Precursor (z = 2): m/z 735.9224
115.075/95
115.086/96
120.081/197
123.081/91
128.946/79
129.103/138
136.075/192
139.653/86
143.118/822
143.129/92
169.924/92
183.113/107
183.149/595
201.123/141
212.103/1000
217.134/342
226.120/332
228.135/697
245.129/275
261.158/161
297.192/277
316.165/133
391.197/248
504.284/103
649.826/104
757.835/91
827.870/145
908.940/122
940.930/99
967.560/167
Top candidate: [Carbamidomethyl]-IGYIYALLFVNK
How sure: 35%
Competing matches: none of these, probability 65%
Observed mass: 1469.830 Da
Interpreted peaks: {"120.08": "imm(F)", "129.10": "y1-H2O", "136.08": "imm(Y)", "143.12": "a1", "228.14": "b2", "261.16": "y2", "391.20": "b3", "504.28": "b4", "967.56": "y8"}

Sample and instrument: For digestion, trypsin was used. For these spectra the fragmentation method was HCD.